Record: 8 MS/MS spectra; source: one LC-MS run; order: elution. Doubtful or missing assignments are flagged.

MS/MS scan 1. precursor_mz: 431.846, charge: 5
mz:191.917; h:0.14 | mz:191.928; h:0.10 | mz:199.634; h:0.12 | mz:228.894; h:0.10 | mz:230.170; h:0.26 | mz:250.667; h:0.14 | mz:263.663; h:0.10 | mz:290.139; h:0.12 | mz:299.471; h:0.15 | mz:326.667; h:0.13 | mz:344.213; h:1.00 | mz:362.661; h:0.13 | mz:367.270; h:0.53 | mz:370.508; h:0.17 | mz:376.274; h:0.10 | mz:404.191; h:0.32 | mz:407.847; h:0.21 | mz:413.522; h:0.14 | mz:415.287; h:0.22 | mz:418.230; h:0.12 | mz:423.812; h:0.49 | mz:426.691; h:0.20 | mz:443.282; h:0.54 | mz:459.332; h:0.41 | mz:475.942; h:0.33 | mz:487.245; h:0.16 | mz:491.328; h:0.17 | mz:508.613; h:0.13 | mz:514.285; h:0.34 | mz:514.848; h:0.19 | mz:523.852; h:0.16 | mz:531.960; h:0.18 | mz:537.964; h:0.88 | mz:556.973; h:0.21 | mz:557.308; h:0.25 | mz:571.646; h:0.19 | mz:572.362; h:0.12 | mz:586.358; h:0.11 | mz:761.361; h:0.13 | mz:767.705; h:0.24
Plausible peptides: {"(+229.16)-NVTADQVNEAIK(+229.16)K(+229.16) and a calcium ion in place of two protons (+37.947 Da), position not fixed by the fragments": 0.90}
Fragment assignments:
mz:191.917; h:0.14; id:unassigned | mz:191.928; h:0.10; id:unassigned | mz:199.634; h:0.12; id:unassigned | mz:228.894; h:0.10; id:unassigned | mz:230.170; h:0.26; id:tag ion | mz:250.667; h:0.14; id:unassigned | mz:263.663; h:0.10; id:unassigned | mz:290.139; h:0.12; id:unassigned | mz:299.471; h:0.15; id:unassigned | mz:326.667; h:0.13; id:unassigned | mz:344.213; h:1.00; id:b1 | mz:362.661; h:0.13; id:unassigned | mz:367.270; h:0.53; id:y2++ | mz:370.508; h:0.17; id:unassigned | mz:376.274; h:0.10; id:y1 | mz:404.191; h:0.32; id:unassigned | mz:407.847; h:0.21; id:unassigned | mz:413.522; h:0.14; id:unassigned | mz:415.287; h:0.22; id:a2 | mz:418.230; h:0.12; id:unassigned | mz:423.812; h:0.49; id:y3++ | mz:426.691; h:0.20; id:unassigned | mz:443.282; h:0.54; id:b2 | mz:459.332; h:0.41; id:y4++ | mz:475.942; h:0.33; id:unassigned | mz:487.245; h:0.16; id:unassigned | mz:491.328; h:0.17; id:unassigned | mz:508.613; h:0.13; id:unassigned | mz:514.285; h:0.34; id:y9+++ | mz:514.848; h:0.19; id:y5-H2O++ | mz:523.852; h:0.16; id:y5++ | mz:531.960; h:0.18; id:unassigned | mz:537.964; h:0.88; id:y10+++ | mz:556.973; h:0.21; id:unassigned | mz:557.308; h:0.25; id:unassigned | mz:571.646; h:0.19; id:y11+++ | mz:572.362; h:0.12; id:y6-NH3++ | mz:586.358; h:0.11; id:unassigned | mz:761.361; h:0.13; id:unassigned | mz:767.705; h:0.24; id:unassigned

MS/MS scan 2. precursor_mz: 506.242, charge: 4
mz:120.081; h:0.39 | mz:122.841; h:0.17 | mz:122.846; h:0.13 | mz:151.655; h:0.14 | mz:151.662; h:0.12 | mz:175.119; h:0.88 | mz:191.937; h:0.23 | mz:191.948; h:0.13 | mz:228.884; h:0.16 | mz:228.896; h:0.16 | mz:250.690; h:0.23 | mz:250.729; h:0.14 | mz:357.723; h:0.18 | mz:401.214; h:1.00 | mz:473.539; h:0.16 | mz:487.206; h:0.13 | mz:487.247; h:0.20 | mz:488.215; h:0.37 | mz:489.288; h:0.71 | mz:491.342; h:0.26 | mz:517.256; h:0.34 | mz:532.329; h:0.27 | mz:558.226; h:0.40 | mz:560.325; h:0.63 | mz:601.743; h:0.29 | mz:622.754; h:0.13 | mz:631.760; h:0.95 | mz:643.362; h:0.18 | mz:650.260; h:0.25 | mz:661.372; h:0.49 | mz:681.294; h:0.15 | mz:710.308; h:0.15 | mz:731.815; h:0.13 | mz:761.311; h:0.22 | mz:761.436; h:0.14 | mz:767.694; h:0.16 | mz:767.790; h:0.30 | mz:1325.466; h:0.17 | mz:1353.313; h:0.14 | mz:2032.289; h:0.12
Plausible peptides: {"(+229.16)-TTGATVFGYQVNDPER with a calcium ion in place of two protons (+37.947 Da) (unlocalised)": 0.40}
Fragment assignments:
mz:120.081; h:0.39; id:F immonium | mz:122.841; h:0.17; id:unassigned | mz:122.846; h:0.13; id:unassigned | mz:151.655; h:0.14; id:unassigned | mz:151.662; h:0.12; id:unassigned | mz:175.119; h:0.88; id:y1 | mz:191.937; h:0.23; id:unassigned | mz:191.948; h:0.13; id:unassigned | mz:228.884; h:0.16; id:unassigned | mz:228.896; h:0.16; id:unassigned | mz:250.690; h:0.23; id:unassigned | mz:250.729; h:0.14; id:unassigned | mz:357.723; h:0.18; id:unassigned | mz:401.214; h:1.00; id:y3 | mz:473.539; h:0.16; id:unassigned | mz:487.206; h:0.13; id:unassigned | mz:487.247; h:0.20; id:unassigned | mz:488.215; h:0.37; id:unassigned | mz:489.288; h:0.71; id:b3 | mz:491.342; h:0.26; id:unassigned | mz:517.256; h:0.34; id:unassigned | mz:532.329; h:0.27; id:a4 | mz:558.226; h:0.40; id:y9++ | mz:560.325; h:0.63; id:b4 | mz:601.743; h:0.29; id:unassigned | mz:622.754; h:0.13; id:y10-H2O++ | mz:631.760; h:0.95; id:y10++ | mz:643.362; h:0.18; id:b5-H2O | mz:650.260; h:0.25; id:unassigned | mz:661.372; h:0.49; id:b5 | mz:681.294; h:0.15; id:y11++ | mz:710.308; h:0.15; id:unassigned | mz:731.815; h:0.13; id:y12++ | mz:761.311; h:0.22; id:unassigned | mz:761.436; h:0.14; id:unassigned | mz:767.694; h:0.16; id:unassigned | mz:767.790; h:0.30; id:unassigned | mz:1325.466; h:0.17; id:unassigned | mz:1353.313; h:0.14; id:unassigned | mz:2032.289; h:0.12; id:unassigned

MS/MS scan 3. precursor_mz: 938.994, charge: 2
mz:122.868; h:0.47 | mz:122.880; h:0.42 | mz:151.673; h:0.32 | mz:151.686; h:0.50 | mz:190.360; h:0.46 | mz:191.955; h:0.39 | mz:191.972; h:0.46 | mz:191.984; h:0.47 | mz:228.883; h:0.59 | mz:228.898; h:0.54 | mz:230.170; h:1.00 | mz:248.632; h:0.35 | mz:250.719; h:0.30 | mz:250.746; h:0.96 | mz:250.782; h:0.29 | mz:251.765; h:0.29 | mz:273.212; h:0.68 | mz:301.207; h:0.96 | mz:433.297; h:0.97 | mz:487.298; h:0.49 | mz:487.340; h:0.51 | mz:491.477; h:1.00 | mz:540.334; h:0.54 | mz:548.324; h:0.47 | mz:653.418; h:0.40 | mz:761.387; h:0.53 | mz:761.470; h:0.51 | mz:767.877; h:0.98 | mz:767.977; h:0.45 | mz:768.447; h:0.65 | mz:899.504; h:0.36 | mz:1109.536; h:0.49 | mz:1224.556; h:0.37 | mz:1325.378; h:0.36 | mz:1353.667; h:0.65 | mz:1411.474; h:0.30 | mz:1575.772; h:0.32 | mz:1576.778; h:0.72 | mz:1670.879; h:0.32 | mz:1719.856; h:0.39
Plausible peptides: {"(+229.16)-APAALN(+0.98)MDVTDDGK(+229.16)": 0.75}
Fragment assignments:
mz:122.868; h:0.47; id:unassigned | mz:122.880; h:0.42; id:unassigned | mz:151.673; h:0.32; id:unassigned | mz:151.686; h:0.50; id:unassigned | mz:190.360; h:0.46; id:unassigned | mz:191.955; h:0.39; id:unassigned | mz:191.972; h:0.46; id:unassigned | mz:191.984; h:0.47; id:unassigned | mz:228.883; h:0.59; id:unassigned | mz:228.898; h:0.54; id:unassigned | mz:230.170; h:1.00; id:tag ion | mz:248.632; h:0.35; id:unassigned | mz:250.719; h:0.30; id:unassigned | mz:250.746; h:0.96; id:unassigned | mz:250.782; h:0.29; id:unassigned | mz:251.765; h:0.29; id:unassigned | mz:273.212; h:0.68; id:a1 | mz:301.207; h:0.96; id:b1 | mz:433.297; h:0.97; id:y2 | mz:487.298; h:0.49; id:unassigned | mz:487.340; h:0.51; id:unassigned | mz:491.477; h:1.00; id:unassigned | mz:540.334; h:0.54; id:b4 | mz:548.324; h:0.47; id:y3 | mz:653.418; h:0.40; id:b5 | mz:761.387; h:0.53; id:unassigned | mz:761.470; h:0.51; id:unassigned | mz:767.877; h:0.98; id:unassigned | mz:767.977; h:0.45; id:unassigned | mz:768.447; h:0.65; id:b6 | mz:899.504; h:0.36; id:unassigned | mz:1109.536; h:0.49; id:y8 | mz:1224.556; h:0.37; id:y9 | mz:1325.378; h:0.36; id:unassigned | mz:1353.667; h:0.65; id:unassigned | mz:1411.474; h:0.30; id:unassigned | mz:1575.772; h:0.32; id:unassigned | mz:1576.778; h:0.72; id:y13 | mz:1670.879; h:0.32; id:unassigned | mz:1719.856; h:0.39; id:unassigned

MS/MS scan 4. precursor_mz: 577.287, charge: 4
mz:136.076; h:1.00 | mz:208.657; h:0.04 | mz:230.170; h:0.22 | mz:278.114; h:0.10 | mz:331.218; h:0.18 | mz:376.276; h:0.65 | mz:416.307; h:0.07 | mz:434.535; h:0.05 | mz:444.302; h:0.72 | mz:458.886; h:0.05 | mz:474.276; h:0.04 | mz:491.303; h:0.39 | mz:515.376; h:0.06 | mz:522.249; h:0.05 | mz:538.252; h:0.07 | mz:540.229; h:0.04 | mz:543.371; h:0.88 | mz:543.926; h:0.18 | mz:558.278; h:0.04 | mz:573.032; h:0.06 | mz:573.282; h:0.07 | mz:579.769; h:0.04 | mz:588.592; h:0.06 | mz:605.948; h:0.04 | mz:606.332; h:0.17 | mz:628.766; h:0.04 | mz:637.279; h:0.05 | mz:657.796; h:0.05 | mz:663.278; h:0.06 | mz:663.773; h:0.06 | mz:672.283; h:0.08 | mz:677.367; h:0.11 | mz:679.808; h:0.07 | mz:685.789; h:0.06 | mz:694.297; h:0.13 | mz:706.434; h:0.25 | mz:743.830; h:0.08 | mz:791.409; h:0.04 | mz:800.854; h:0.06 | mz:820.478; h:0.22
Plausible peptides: {"(+229.16)-TIVYNVNDDTLNADDK(+229.16), carrying a calcium ion in place of two protons (+37.947 Da) at an undetermined site": 0.90}
Fragment assignments:
mz:136.076; h:1.00; id:Y immonium | mz:208.657; h:0.04; id:unassigned | mz:230.170; h:0.22; id:tag ion | mz:278.114; h:0.10; id:YN internal | mz:331.218; h:0.18; id:b1 | mz:376.276; h:0.65; id:y1 | mz:416.307; h:0.07; id:a2 | mz:434.535; h:0.05; id:unassigned | mz:444.302; h:0.72; id:b2 | mz:458.886; h:0.05; id:unassigned | mz:474.276; h:0.04; id:y2-NH3 | mz:491.303; h:0.39; id:y2 | mz:515.376; h:0.06; id:a3 | mz:522.249; h:0.05; id:unassigned | mz:538.252; h:0.07; id:unassigned | mz:540.229; h:0.04; id:unassigned | mz:543.371; h:0.88; id:b3 | mz:543.926; h:0.18; id:unassigned | mz:558.278; h:0.04; id:unassigned | mz:573.032; h:0.06; id:precursor-NH3++++ | mz:573.282; h:0.07; id:precursor-NH3++++ isotope | mz:579.769; h:0.04; id:unassigned | mz:588.592; h:0.06; id:unassigned | mz:605.948; h:0.04; id:unassigned | mz:606.332; h:0.17; id:y3 | mz:628.766; h:0.04; id:y9-NH3++ | mz:637.279; h:0.05; id:y9++ | mz:657.796; h:0.05; id:unassigned | mz:663.278; h:0.06; id:unassigned | mz:663.773; h:0.06; id:unassigned | mz:672.283; h:0.08; id:unassigned | mz:677.367; h:0.11; id:y4 | mz:679.808; h:0.07; id:unassigned | mz:685.789; h:0.06; id:y10-NH3++ | mz:694.297; h:0.13; id:y10++ | mz:706.434; h:0.25; id:b4 | mz:743.830; h:0.08; id:y11++ | mz:791.409; h:0.04; id:y5 | mz:800.854; h:0.06; id:y12++ | mz:820.478; h:0.22; id:b5

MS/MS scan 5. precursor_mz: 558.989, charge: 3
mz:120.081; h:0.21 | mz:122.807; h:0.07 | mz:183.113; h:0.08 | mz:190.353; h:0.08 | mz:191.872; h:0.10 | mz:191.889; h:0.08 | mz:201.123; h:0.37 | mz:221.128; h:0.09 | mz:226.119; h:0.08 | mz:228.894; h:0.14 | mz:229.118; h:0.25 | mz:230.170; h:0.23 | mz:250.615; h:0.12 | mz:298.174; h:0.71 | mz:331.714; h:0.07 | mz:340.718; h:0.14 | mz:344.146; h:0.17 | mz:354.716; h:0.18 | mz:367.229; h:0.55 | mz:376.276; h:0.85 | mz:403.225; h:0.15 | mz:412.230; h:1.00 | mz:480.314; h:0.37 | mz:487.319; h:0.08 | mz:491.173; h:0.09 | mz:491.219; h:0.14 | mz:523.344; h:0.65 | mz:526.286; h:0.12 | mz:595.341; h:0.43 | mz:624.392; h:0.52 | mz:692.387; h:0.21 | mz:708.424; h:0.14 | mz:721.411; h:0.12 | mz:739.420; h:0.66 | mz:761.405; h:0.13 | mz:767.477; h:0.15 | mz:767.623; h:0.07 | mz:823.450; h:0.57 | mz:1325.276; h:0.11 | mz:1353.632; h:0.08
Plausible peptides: {"(+229.16)-HLN(+0.98)LDIDTFK(+229.16)": 0.99}
Chemical formula: C71[13C]8H125N15[15N]2O22 | Backbone bonds with an ion: 9 of 9
Fragment assignments:
mz:120.081; h:0.21; id:F immonium | mz:122.807; h:0.07; id:unassigned | mz:183.113; h:0.08; id:unassigned | mz:190.353; h:0.08; id:unassigned | mz:191.872; h:0.10; id:unassigned | mz:191.889; h:0.08; id:unassigned | mz:201.123; h:0.37; id:LN(+0.98)-CO internal | mz:221.128; h:0.09; id:unassigned | mz:226.119; h:0.08; id:unassigned | mz:228.894; h:0.14; id:unassigned | mz:229.118; h:0.25; id:LN(+0.98) internal | mz:230.170; h:0.23; id:tag ion | mz:250.615; h:0.12; id:unassigned | mz:298.174; h:0.71; id:b3++ | mz:331.714; h:0.07; id:unassigned | mz:340.718; h:0.14; id:unassigned | mz:344.146; h:0.17; id:N(+0.98)LD internal | mz:354.716; h:0.18; id:b4++ | mz:367.229; h:0.55; id:b1 | mz:376.276; h:0.85; id:y1 | mz:403.225; h:0.15; id:b5-H2O++ | mz:412.230; h:1.00; id:b5++ | mz:480.314; h:0.37; id:b2 | mz:487.319; h:0.08; id:unassigned | mz:491.173; h:0.09; id:unassigned | mz:491.219; h:0.14; id:unassigned | mz:523.344; h:0.65; id:y2 | mz:526.286; h:0.12; id:b7++ | mz:595.341; h:0.43; id:b3 | mz:624.392; h:0.52; id:y3 | mz:692.387; h:0.21; id:unassigned | mz:708.424; h:0.14; id:b4 | mz:721.411; h:0.12; id:y4-H2O | mz:739.420; h:0.66; id:y4 | mz:761.405; h:0.13; id:unassigned | mz:767.477; h:0.15; id:unassigned | mz:767.623; h:0.07; id:unassigned | mz:823.450; h:0.57; id:b5 | mz:1325.276; h:0.11; id:unassigned | mz:1353.632; h:0.08; id:unassigned

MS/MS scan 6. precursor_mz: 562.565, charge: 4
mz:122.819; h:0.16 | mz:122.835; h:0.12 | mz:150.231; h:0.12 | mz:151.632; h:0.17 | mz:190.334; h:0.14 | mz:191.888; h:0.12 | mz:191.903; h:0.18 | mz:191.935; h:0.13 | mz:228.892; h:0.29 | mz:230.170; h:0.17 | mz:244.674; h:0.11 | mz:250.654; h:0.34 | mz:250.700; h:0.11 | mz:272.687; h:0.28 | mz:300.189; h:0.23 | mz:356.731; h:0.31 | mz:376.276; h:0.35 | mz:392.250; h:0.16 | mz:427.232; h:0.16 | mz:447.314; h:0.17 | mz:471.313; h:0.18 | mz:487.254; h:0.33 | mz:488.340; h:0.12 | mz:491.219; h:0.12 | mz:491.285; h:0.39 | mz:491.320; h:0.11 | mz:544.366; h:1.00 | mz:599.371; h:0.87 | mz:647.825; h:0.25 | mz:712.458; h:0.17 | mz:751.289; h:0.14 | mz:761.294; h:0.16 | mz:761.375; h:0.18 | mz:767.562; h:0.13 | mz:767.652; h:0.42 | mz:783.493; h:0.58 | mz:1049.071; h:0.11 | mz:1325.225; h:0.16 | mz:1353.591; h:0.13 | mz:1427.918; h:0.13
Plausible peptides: {"(+229.16)-IQQLAVAPAGSELGDPAK(+229.16) with an aluminium ion in place of three protons (+23.958 Da); the site is not settled": 0.90}
Fragment assignments:
mz:122.819; h:0.16; id:unassigned | mz:122.835; h:0.12; id:unassigned | mz:150.231; h:0.12; id:unassigned | mz:151.632; h:0.17; id:unassigned | mz:190.334; h:0.14; id:unassigned | mz:191.888; h:0.12; id:unassigned | mz:191.903; h:0.18; id:unassigned | mz:191.935; h:0.13; id:unassigned | mz:228.892; h:0.29; id:unassigned | mz:230.170; h:0.17; id:tag ion | mz:244.674; h:0.11; id:unassigned | mz:250.654; h:0.34; id:unassigned | mz:250.700; h:0.11; id:unassigned | mz:272.687; h:0.28; id:y3++ | mz:300.189; h:0.23; id:unassigned | mz:356.731; h:0.31; id:unassigned | mz:376.276; h:0.35; id:y1 | mz:392.250; h:0.16; id:unassigned | mz:427.232; h:0.16; id:y6++ | mz:447.314; h:0.17; id:y2 | mz:471.313; h:0.18; id:b2 | mz:487.254; h:0.33; id:unassigned | mz:488.340; h:0.12; id:unassigned | mz:491.219; h:0.12; id:unassigned | mz:491.285; h:0.39; id:unassigned | mz:491.320; h:0.11; id:unassigned | mz:544.366; h:1.00; id:y3 | mz:599.371; h:0.87; id:b3 | mz:647.825; h:0.25; id:y11++ | mz:712.458; h:0.17; id:b4 | mz:751.289; h:0.14; id:unassigned | mz:761.294; h:0.16; id:unassigned | mz:761.375; h:0.18; id:unassigned | mz:767.562; h:0.13; id:unassigned | mz:767.652; h:0.42; id:unassigned | mz:783.493; h:0.58; id:b5 | mz:1049.071; h:0.11; id:unassigned | mz:1325.225; h:0.16; id:unassigned | mz:1353.591; h:0.13; id:unassigned | mz:1427.918; h:0.13; id:unassigned

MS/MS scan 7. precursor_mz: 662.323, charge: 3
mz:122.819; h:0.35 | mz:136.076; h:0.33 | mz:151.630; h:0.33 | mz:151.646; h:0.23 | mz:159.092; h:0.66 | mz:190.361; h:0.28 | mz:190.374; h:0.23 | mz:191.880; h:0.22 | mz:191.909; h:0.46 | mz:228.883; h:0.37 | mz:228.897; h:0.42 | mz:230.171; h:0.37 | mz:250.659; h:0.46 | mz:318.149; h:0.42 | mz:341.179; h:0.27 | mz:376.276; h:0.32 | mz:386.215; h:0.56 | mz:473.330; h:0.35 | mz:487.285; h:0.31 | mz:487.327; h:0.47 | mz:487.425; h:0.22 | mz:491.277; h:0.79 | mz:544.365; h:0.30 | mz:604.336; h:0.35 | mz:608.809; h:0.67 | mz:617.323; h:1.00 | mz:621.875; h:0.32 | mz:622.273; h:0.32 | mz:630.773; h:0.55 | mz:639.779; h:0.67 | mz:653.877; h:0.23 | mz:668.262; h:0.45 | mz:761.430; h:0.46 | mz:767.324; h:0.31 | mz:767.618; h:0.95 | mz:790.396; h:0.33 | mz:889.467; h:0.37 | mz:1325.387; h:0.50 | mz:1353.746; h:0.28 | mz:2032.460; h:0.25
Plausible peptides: unidentified

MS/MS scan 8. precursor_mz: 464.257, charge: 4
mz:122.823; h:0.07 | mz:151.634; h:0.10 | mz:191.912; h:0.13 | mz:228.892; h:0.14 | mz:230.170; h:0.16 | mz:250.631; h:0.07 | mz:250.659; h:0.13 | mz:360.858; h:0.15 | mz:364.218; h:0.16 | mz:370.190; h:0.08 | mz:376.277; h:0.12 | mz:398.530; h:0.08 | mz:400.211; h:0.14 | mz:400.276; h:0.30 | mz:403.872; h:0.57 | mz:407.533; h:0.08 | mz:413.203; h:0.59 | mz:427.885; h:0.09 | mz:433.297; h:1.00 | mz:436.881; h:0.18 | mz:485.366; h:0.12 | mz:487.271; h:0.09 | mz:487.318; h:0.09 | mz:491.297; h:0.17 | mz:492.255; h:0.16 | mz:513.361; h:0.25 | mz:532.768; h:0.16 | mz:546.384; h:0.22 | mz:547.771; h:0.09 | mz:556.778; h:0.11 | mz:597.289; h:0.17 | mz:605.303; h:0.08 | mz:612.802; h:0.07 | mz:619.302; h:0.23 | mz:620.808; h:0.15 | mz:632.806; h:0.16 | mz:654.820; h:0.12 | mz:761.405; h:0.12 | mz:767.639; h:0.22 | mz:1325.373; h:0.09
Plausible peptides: {"(+229.16)-LGLTQEAQEALGK(+229.16), carrying a calcium ion in place of two protons (+37.947 Da) at an undetermined site": 0.90}
Fragment assignments:
mz:122.823; h:0.07; id:unassigned | mz:151.634; h:0.10; id:unassigned | mz:191.912; h:0.13; id:unassigned | mz:228.892; h:0.14; id:unassigned | mz:230.170; h:0.16; id:tag ion | mz:250.631; h:0.07; id:unassigned | mz:250.659; h:0.13; id:unassigned | mz:360.858; h:0.15; id:unassigned | mz:364.218; h:0.16; id:unassigned | mz:370.190; h:0.08; id:unassigned | mz:376.277; h:0.12; id:y1 | mz:398.530; h:0.08; id:unassigned | mz:400.211; h:0.14; id:unassigned | mz:400.276; h:0.30; id:b2 | mz:403.872; h:0.57; id:unassigned | mz:407.533; h:0.08; id:unassigned | mz:413.203; h:0.59; id:unassigned | mz:427.885; h:0.09; id:unassigned | mz:433.297; h:1.00; id:y2 | mz:436.881; h:0.18; id:unassigned | mz:485.366; h:0.12; id:a3 | mz:487.271; h:0.09; id:unassigned | mz:487.318; h:0.09; id:unassigned | mz:491.297; h:0.17; id:unassigned | mz:492.255; h:0.16; id:y7++ | mz:513.361; h:0.25; id:b3 | mz:532.768; h:0.16; id:unassigned | mz:546.384; h:0.22; id:y3 | mz:547.771; h:0.09; id:y8-H2O++ | mz:556.778; h:0.11; id:y8++ | mz:597.289; h:0.17; id:unassigned | mz:605.303; h:0.08; id:unassigned | mz:612.802; h:0.07; id:unassigned | mz:619.302; h:0.23; id:unassigned | mz:620.808; h:0.15; id:y9++ | mz:632.806; h:0.16; id:unassigned | mz:654.820; h:0.12; id:unassigned | mz:761.405; h:0.12; id:unassigned | mz:767.639; h:0.22; id:unassigned | mz:1325.373; h:0.09; id:unassigned

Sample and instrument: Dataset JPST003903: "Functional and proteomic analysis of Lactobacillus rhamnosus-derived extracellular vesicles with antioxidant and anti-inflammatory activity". Taxonomy: Lacticaseibacillus rhamnosus. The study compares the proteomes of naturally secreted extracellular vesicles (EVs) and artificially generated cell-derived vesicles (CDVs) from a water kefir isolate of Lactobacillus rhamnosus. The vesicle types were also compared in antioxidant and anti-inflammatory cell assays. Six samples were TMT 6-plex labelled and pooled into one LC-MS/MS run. The sample: strain: BS-Pro-8 (KCTC 15876BP); material: bacterial vesicles (extracellular vesicles and cell-derived vesicles, pooled); method: TMT 6-plex, nano-LC C18, Orbitrap Exploris 480; tmt channels: extracellular vesicles and cell-derived vesicles. Digestion was done with trypsin. Spectra were acquired by HCD fragmentation.